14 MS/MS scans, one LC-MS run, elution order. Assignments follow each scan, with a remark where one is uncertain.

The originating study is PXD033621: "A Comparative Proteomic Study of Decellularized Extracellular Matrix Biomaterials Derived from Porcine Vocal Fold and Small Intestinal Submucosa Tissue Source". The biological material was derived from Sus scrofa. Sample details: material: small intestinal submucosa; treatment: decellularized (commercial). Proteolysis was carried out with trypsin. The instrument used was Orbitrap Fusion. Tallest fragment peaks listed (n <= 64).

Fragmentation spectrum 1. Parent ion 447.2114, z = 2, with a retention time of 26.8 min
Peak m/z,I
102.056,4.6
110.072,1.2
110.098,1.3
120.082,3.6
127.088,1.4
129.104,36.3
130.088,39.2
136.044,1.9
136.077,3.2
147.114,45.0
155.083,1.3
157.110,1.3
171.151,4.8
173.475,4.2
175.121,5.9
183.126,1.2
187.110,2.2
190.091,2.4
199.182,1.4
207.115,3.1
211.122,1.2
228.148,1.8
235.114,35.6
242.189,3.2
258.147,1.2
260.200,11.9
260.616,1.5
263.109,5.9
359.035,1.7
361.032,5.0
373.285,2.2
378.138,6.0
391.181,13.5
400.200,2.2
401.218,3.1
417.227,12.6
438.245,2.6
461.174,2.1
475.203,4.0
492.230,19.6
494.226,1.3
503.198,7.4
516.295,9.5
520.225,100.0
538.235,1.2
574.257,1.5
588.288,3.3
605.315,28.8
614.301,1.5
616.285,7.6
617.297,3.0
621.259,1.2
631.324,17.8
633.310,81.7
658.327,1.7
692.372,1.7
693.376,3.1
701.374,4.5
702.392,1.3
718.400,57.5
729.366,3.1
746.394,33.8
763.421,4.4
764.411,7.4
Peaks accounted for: 136.04 a1+; 157.11 y1-H2O+; 175.12 y1+; 235.11 a2+; 263.11 b2+; 378.14 b3+; 400.20 y4-NH3+; 417.23 y4+; 516.30 y5+; 614.30 y6-NH3+; 631.32 y6+
Sequence: M[+31.9898]VDVGGQR, probability 0.40; else something else, probability 0.60
Observed mass: 892.408 Da

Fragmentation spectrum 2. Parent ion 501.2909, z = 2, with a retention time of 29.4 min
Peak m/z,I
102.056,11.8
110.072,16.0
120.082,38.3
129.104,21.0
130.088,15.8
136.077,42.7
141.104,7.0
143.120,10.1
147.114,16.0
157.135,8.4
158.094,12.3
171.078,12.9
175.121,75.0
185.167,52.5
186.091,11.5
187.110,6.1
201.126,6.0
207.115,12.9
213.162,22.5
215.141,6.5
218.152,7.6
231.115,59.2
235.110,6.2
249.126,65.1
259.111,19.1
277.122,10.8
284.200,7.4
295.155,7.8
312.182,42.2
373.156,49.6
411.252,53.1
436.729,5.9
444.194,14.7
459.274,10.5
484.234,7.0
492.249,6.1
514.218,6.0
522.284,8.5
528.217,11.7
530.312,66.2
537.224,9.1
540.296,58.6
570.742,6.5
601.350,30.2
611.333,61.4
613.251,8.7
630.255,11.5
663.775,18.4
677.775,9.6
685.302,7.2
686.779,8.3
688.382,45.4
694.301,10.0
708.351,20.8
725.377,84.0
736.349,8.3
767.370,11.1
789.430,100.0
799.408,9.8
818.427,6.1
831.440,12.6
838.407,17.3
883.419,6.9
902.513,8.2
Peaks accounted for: 158.09 y1-NH3+; 175.12 y1+; 185.17 a2+; 213.16 b2+; 459.27 y3+; 530.31 y4+; 601.35 y5+; 688.38 y6+; 789.43 y7+; 902.51 y8+
Sequence: VLTSAAK[+27.9949]QR, probability 0.90
Matched intensity: 29%
Bonds covered: 7 of 8
Observed mass: 1000.567 Da

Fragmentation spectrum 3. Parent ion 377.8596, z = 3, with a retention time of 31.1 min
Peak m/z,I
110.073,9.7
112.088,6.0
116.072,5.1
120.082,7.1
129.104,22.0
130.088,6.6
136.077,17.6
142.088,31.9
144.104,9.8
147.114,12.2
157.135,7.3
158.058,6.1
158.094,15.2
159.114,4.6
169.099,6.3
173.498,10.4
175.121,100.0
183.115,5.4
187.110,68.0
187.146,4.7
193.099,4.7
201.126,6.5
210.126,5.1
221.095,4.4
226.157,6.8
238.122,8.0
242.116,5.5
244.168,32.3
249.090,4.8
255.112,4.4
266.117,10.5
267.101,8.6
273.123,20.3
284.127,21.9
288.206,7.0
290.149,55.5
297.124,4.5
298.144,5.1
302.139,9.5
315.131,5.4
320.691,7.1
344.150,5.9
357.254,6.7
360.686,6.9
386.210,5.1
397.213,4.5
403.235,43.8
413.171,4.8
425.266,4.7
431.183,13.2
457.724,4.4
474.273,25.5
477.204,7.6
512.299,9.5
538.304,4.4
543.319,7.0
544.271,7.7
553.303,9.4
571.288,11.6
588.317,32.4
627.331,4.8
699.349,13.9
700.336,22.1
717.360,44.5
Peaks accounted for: 112.09 imm(R-NH3); 158.09 y1-NH3+; 175.12 y1+; 201.13 a2+; 273.12 y2-NH3+; 290.15 y2+; 302.14 int(DK[+58.0055]); 386.21 y3-NH3+; 397.21 b3-H2O+; 403.24 y3+; 413.17 int(DK[+58.0055]E-H2O); 431.18 int(DK[+58.0055]E); 474.27 y4+; 544.27 b4+; 571.29 y5-NH3+; 588.32 y5+; 699.35 y6-H2O+; 700.34 y6-NH3+; 717.36 y6+
Sequence: LDK[+58.0055]ENALDR, probability 0.35; else LDK[+58.0055]ENAIDR, probability 0.35; else something else, probability 0.30
Mass alone cannot separate the I and L versions.
Observed mass: 1130.557 Da

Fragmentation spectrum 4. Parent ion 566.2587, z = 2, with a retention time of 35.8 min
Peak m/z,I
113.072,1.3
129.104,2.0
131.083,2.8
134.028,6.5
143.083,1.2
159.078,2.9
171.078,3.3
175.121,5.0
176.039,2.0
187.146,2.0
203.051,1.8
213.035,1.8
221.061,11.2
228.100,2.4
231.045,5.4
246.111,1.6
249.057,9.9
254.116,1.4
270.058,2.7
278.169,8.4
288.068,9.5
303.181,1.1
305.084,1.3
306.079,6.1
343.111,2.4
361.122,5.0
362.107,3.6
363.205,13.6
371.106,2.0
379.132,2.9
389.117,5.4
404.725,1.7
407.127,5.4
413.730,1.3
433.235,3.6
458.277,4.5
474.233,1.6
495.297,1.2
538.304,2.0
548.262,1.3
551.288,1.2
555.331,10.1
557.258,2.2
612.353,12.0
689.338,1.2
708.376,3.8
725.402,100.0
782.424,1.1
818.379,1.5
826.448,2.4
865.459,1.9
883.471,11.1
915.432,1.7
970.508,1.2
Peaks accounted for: 131.08 int(GT-CO); 134.03 a1+; 143.08 int(P[+15.9949]G-CO); 159.08 int(GT); 171.08 int(P[+15.9949]G); 175.12 y1+; 221.06 a2+; 228.10 int(SGT-H2O); 231.05 b2-H2O+; 246.11 int(SGT); 249.06 b2+; 278.17 y5++; 288.07 b3-H2O+; 306.08 b3+; 363.21 y7++; 379.13 a4+; 389.12 b4-H2O+; 404.73 y8-H2O++; 407.13 b4+; 413.73 y8++; 433.24 y9-H2O++; 458.28 y4+; 538.30 y5-NH3+; 551.29 int(P[+15.9949]GPP[+15.9949]GI); 555.33 y5+; 557.26 p-H2O++; 612.35 y6+; 708.38 y7-NH3+; 725.40 y7+; 826.45 y8+; 865.46 y9-H2O+; 883.47 y9+; 970.51 y10+
Sequence: C[+58.0055]SGTP[+15.9949]GPP[+15.9949]GIR, probability 0.75; else something else, probability 0.25
Observed mass: 1130.503 Da

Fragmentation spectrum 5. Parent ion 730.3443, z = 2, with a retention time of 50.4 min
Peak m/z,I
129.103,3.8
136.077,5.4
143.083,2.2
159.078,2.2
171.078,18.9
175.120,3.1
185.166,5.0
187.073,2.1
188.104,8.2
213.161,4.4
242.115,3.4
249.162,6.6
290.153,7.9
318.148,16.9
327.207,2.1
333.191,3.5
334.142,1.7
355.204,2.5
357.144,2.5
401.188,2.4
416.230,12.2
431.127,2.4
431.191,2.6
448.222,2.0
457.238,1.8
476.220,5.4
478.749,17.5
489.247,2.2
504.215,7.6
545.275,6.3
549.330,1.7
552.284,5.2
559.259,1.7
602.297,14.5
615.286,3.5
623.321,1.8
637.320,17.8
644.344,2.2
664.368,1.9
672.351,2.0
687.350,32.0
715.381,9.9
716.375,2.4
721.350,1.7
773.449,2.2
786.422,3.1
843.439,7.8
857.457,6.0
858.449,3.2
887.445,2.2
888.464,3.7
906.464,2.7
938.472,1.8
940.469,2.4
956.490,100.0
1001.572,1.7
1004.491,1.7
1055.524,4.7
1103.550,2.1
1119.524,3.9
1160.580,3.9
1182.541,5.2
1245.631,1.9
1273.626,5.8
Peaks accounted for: 143.08 int(P[+15.9949]G-CO); 159.08 a2+; 171.08 int(P[+15.9949]G); 175.12 y1+; 187.07 b2+; 242.12 int(P[+15.9949]GA); 318.15 int(P[+15.9949]GF); 355.20 int(P[+15.9949]GAL); 357.14 b4+; 416.23 y4+; 476.22 a5+; 478.75 y10++; 504.22 b5+; 545.28 y5+; 552.28 y11++; 559.26 int(P[+15.9949]GFP[+15.9949]GA); 602.30 y6+; 637.32 y13++; 715.38 y7+; 721.35 p-H2O++; 786.42 y8+; 843.44 y9+; 938.47 y10-H2O+; 956.49 y10+; 1103.55 y11+; 1160.58 y12+; 1273.63 y13+
Sequence: GEP[+15.9949]GFP[+15.9949]GALGEP[+15.9949]GAR, probability 0.75; else something else, probability 0.25
Observed mass: 1458.674 Da

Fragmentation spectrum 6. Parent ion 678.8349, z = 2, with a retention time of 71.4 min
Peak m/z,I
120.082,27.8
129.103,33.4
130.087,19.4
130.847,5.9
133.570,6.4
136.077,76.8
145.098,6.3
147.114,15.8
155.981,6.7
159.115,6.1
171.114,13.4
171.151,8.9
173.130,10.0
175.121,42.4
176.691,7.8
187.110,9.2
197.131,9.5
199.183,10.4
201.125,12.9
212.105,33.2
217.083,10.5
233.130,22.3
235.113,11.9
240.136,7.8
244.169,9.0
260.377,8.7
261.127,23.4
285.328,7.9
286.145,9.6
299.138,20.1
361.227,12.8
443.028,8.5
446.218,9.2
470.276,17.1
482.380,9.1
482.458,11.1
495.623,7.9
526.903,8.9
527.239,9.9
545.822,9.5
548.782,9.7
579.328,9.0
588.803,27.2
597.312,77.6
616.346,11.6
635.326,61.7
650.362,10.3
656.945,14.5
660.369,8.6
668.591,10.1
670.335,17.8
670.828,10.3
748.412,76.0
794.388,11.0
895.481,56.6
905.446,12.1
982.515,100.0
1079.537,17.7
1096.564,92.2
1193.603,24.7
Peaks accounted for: 120.08 imm(F); 136.08 imm(Y); 175.12 y1+; 212.11 int(PN); 233.13 a2+; 261.13 b2+; 299.14 int(PNS); 361.23 y2+; 548.78 y8++; 597.31 y9++; 635.33 y4+; 670.34 p-NH3++; 748.41 y5+; 895.48 y6+; 982.52 y7+; 1079.54 y8-NH3+; 1096.56 y8+; 1193.60 y9+
Sequence: YPNSFIC[+58.0055]LK[+58.0055]R, probability 0.75; else something else, probability 0.25
Observed mass: 1355.655 Da

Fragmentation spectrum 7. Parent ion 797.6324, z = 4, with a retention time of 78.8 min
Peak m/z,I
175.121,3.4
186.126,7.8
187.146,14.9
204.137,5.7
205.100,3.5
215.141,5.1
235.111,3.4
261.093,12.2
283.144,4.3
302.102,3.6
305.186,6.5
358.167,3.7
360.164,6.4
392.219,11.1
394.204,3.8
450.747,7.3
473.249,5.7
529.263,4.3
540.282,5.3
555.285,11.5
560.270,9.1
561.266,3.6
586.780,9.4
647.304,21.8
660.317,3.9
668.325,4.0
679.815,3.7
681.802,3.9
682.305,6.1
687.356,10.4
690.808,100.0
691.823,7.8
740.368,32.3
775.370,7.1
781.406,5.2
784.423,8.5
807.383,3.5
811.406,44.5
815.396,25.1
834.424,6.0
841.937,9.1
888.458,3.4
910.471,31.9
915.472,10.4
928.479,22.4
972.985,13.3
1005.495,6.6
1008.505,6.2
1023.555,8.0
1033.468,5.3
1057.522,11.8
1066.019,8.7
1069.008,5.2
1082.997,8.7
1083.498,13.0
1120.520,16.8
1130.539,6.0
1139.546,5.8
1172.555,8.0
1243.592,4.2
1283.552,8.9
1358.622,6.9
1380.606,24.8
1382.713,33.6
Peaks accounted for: 186.13 y2-H2O+; 204.14 y2+; 205.10 b2+; 261.09 int(P[+15.9949]M[+15.9949]); 302.10 int(DAD); 305.19 y3+; 358.17 int(LED); 360.16 int(P[+15.9949]M[+15.9949]V); 392.22 y4+; 473.25 int(P[+15.9949]M[+15.9949]VL); 529.26 b10++; 555.29 y5+; 560.27 b5+; 586.78 b11++; 647.30 b6+; 679.82 b13++; 740.37 y7+; 784.42 y15++; 811.41 y8+; 815.40 b8+; 841.94 y16++; 910.47 y9+; 915.47 y17++; 928.48 b9+; 972.99 y18++; 1008.51 y19++; 1023.56 y10+; 1033.47 b19++; 1057.52 b10+; 1066.02 y20++; 1083.00 b20++; 1083.50 b20++ 13C; 1130.54 y21++; 1139.55 b21++; 1172.56 b11+; 1243.59 b12+; 1358.62 b13+; 1382.71 y13+
Sequence: FGAFHSPALEDADFDGKP[+15.9949]M[+15.9949]VLVAGQYSTGK, probability 0.90
Matched intensity: 62%
Bonds covered: 21 of 29
Observed mass: 3186.500 Da

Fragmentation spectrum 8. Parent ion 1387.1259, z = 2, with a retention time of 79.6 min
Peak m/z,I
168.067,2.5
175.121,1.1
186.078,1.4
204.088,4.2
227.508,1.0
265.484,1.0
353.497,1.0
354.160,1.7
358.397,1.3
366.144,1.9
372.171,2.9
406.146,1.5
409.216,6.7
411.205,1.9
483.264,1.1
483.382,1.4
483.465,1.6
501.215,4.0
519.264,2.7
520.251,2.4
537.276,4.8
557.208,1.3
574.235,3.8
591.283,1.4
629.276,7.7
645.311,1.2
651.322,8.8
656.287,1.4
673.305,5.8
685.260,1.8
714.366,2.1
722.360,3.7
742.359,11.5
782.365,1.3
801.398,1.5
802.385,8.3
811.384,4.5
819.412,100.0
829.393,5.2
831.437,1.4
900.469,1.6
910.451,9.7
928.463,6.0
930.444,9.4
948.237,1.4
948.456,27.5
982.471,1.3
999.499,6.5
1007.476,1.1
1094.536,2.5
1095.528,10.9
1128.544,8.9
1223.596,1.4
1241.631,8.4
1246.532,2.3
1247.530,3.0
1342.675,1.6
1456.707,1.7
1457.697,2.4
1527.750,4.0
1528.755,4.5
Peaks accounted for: 354.16 b3-H2O+; 372.17 b3+; 501.22 b4+; 574.24 int(PNSQM[+15.9949]); 591.28 y5-NH3+; 629.28 b5+; 673.31 int(PNSQM[+15.9949]V); 714.37 a6+; 722.36 y6+; 742.36 b6+; 801.40 y7-H2O+; 802.39 y7-NH3+; 811.38 b7-H2O+; 819.41 y7+; 829.39 b7+; 900.47 a8+; 910.45 b8-H2O+; 928.46 b8+; 930.44 y8-H2O+; 948.46 y8+; 982.47 b9-NH3+; 999.50 b9+; 1095.53 y9+; 1128.54 b10+; 1241.63 b11+; 1342.68 b12+
Sequence: AYHEQLSVAEITSSC[+58.0055]FEPNSQM[+15.9949]VK via the M+1 peak, probability 0.95
Matched intensity: 76%
Bonds covered: 14 of 23
Observed mass: 2772.237 Da (M+1 peak)

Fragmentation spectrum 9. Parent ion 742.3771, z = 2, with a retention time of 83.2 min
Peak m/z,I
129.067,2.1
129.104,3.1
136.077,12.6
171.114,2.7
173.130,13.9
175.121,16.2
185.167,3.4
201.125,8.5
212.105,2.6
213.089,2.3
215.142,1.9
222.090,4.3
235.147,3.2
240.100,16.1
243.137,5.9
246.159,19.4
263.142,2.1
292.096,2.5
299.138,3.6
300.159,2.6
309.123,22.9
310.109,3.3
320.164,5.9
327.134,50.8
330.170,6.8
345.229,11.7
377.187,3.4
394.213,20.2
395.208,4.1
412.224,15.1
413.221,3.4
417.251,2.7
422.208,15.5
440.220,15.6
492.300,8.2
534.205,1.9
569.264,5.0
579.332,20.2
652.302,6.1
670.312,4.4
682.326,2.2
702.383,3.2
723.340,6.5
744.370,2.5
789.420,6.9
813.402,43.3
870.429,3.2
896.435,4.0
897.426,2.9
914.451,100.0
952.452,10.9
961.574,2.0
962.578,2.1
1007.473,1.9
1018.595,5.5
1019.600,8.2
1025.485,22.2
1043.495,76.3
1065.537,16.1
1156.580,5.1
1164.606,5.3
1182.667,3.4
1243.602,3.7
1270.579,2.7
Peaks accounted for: 129.10 a2+; 136.08 imm(Y); 175.12 y1+; 320.16 b3+; 417.25 y3+; 702.38 y6+; 789.42 y7+; 952.45 y8+; 1065.54 y9+; 1164.61 y10+
Sequence: GVYVLM[+31.9898]SGLDLER, probability 0.40; else something else, probability 0.60
Observed mass: 1482.740 Da

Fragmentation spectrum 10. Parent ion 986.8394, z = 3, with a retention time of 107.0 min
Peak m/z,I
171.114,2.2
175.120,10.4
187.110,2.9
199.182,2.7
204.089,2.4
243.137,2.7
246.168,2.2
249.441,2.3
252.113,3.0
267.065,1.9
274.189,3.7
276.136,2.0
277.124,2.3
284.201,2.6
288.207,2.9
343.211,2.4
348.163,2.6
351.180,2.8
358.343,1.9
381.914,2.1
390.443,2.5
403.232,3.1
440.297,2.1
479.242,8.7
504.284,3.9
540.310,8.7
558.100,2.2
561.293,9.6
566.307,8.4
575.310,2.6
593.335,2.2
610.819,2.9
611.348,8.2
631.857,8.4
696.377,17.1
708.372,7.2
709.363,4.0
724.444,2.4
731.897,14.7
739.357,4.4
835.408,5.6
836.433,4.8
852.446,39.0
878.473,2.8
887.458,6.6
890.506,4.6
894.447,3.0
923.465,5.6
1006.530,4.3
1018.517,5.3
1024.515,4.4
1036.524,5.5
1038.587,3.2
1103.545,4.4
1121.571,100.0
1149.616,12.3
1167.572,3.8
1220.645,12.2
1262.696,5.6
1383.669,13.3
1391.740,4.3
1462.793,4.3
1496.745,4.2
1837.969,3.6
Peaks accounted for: 175.12 y1+; 243.14 int(LE); 252.11 b2+; 274.19 y2+; 277.12 int(LM[+31.9898]); 348.16 int(ALM[+31.9898]); 351.18 b3+; 403.23 y3+; 479.24 b4+; 504.28 y4+; 540.31 int(PSILE); 561.29 y10++; 566.31 b10-H2O++; 575.31 b10++; 610.82 y11++; 611.35 int(PSILEA); 631.86 b11++; 696.38 b12++; 708.37 y6+; 731.90 b13++; 739.36 b6+; 835.41 b7-NH3+; 836.43 y7+; 852.45 b7+; 923.47 y8+; 1018.52 b9-H2O+; 1024.52 y9+; 1036.52 b9+; 1103.55 y10-H2O+; 1121.57 y10+; 1149.62 b10+; 1220.65 y11+; 1262.70 b11+; 1383.67 y12+; 1391.74 b12+; 1462.79 b13+; 1496.75 y13+; 1837.97 b16+
Sequence: NHVQPYIPSILEALM[+31.9898]VPTSQGFTEVR, probability 0.90
Matched intensity: 83%
Bonds covered: 21 of 25
Observed mass: 2957.496 Da

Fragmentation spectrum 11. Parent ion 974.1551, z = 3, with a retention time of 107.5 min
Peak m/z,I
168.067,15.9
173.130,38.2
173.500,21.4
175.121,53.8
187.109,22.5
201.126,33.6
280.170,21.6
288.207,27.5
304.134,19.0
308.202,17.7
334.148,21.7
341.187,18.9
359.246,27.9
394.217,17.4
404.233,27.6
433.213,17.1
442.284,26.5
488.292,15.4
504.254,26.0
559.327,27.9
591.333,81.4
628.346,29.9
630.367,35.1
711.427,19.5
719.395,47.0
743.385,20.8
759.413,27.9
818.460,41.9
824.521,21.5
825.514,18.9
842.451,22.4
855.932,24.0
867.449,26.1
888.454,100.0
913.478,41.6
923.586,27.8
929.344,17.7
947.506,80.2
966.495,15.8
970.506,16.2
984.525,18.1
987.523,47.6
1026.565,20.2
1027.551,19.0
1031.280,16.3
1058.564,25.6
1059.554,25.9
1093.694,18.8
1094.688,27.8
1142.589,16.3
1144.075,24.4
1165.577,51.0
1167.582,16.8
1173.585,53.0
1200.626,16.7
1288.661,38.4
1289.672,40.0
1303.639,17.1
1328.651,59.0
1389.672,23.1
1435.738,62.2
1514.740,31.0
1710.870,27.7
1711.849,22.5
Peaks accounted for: 175.12 y1+; 280.17 y5++; 288.21 y2+; 308.20 int(PPI); 359.25 y3+; 488.29 y4+; 559.33 y5+; 630.37 y6+; 759.41 y7+; 888.45 y8+; 966.50 b18++; 970.51 y9-NH3+; 987.52 y9+; 1058.56 y10+; 1144.08 y22-H2O++; 1173.59 y11+; 1389.67 y13+
Sequence: KQYPPILVVM[+15.9949]ASADSEDAVEEAAEALR via the M+2 peak, probability 0.65; else KQYP[+15.9949]PILVVMASADSEDAVEEAAEALR via the M+2 peak, probability 0.10; else KQYPP[+15.9949]ILVVMASADSEDAVEEAAEALR via the M+2 peak, probability 0.10
Localization is not certain.
Observed mass: 2919.443 Da (M+2 peak)

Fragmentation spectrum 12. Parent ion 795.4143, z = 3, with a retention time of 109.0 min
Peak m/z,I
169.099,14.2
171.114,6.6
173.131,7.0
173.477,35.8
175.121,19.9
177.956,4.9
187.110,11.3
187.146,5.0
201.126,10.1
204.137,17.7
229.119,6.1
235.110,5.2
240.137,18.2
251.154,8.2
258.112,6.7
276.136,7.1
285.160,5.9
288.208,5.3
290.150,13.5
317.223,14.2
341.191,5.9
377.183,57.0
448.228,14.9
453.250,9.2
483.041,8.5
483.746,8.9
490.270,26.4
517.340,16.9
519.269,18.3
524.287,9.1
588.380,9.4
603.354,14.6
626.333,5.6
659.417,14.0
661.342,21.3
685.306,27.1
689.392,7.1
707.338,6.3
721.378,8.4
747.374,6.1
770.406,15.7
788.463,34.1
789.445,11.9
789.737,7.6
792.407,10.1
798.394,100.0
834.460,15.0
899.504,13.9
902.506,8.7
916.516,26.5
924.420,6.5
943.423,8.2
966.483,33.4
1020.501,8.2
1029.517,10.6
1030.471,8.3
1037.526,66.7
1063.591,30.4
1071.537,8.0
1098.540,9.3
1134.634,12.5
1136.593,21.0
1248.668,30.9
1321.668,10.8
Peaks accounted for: 169.10 int(PA); 171.11 int(AV); 173.13 int(SL-CO); 187.11 y2-NH3+; 201.13 int(SL); 204.14 y2+; 240.14 int(PAA); 251.15 b2+; 258.11 int(QE); 276.14 int(FQ); 285.16 int(AVN); 317.22 y3+; 448.23 b8++; 453.25 int(PAAVN); 483.75 b9++; 517.34 y5+; 519.27 b10++; 524.29 int(PAAVNA); 588.38 y6+; 659.42 y7+; 661.34 b13++; 685.31 b6+; 788.46 y8+; 798.39 b7+; 899.50 y9-NH3+; 916.52 y9+; 966.48 b9+; 1037.53 b10+; 1063.59 y10+; 1134.63 y11+; 1136.59 b11+; 1248.67 y12+; 1321.67 b13+
Sequence: HLVM[+31.9898]GDIPAAVNAFQEAASLLGK, probability 0.85; else something else, probability 0.15
Matched intensity: 64%
Bonds covered: 16 of 22
Observed mass: 2383.221 Da

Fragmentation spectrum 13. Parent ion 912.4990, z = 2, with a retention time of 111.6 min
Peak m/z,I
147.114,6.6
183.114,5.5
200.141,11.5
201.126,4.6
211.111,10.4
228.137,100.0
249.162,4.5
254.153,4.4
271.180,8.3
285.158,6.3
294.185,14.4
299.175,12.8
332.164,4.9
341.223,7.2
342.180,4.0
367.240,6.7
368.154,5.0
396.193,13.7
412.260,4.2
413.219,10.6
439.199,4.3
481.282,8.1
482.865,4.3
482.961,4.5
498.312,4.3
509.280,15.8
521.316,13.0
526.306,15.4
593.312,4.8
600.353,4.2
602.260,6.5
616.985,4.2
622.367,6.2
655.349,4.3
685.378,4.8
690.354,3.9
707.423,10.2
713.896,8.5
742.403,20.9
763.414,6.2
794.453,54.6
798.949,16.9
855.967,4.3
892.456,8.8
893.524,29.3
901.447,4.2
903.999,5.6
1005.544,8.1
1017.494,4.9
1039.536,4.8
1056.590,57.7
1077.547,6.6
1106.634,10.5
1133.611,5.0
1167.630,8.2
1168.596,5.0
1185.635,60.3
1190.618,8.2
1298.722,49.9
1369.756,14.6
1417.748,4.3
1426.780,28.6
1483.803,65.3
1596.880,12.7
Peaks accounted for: 147.11 y1+; 200.14 a2+; 211.11 b2-NH3+; 228.14 b2+; 285.16 int(NIG); 294.19 y2+; 299.18 int(IGGA); 341.22 b3+; 342.18 int(NIGG); 498.31 a6+; 509.28 b6-NH3+; 521.32 y4+; 526.31 b6+; 593.31 y9++; 622.37 b7-NH3+; 685.38 y11++; 707.42 y5+; 713.90 y12++; 742.40 y13++; 794.45 y6+; 798.95 y14++; 855.97 y15++; 893.52 y7+; 904.00 p-NH3++; 1056.59 y8+; 1167.63 y9-H2O+; 1168.60 y9-NH3+; 1185.64 y9+; 1298.72 y10+; 1369.76 y11+; 1417.75 b13+; 1426.78 y12+; 1483.80 y13+; 1596.88 y14+
Sequence: INIGGALEYVSK[+58.0055]NIFK, probability 0.75; else something else, probability 0.25
Observed mass: 1822.983 Da

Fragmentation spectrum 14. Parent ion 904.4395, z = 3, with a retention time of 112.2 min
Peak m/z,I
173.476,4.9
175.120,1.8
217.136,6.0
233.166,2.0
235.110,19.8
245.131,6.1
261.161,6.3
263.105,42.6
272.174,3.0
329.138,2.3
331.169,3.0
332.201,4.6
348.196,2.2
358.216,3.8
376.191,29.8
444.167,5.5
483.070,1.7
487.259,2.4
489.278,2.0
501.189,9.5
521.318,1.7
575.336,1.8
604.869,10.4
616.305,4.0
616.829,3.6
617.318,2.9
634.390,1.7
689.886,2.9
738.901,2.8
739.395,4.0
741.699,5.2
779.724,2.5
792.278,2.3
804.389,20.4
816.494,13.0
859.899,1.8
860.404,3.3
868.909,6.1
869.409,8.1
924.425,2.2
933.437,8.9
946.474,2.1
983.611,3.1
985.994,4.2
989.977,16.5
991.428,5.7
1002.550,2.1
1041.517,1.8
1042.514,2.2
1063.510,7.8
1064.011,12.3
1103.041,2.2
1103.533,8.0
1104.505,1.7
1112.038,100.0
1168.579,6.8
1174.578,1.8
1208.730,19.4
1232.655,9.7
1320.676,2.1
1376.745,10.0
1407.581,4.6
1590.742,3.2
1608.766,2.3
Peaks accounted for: 175.12 y1+; 217.14 int(PF-CO); 233.17 int(FL-CO); 235.11 a2+; 245.13 int(PF); 261.16 int(FL); 263.11 b2+; 272.17 y2+; 348.20 a3+; 358.22 int(LPF); 376.19 b3+; 487.26 int(PFLE); 489.28 b4+; 616.31 int(PFLEE); 616.83 y10++; 804.39 y13++; 816.49 y6+; 859.90 y14-H2O++; 860.40 y14-NH3++; 868.91 y14++; 869.41 y14++ 13C; 924.43 y15-H2O++; 933.44 y15++; 989.98 y16++; 1002.55 y8+; 1063.51 y17++; 1064.01 y17++ 13C; 1103.04 y18-H2O++; 1103.53 y18-NH3++; 1112.04 y18++; 1168.58 y19++; 1232.66 y10+; 1590.74 y13-NH3+
Sequence: DFLLPFLEEP[+15.9949]M[+15.9949]DTEADLQFRPR, probability 0.75; else something else, probability 0.25
Observed mass: 2710.297 Da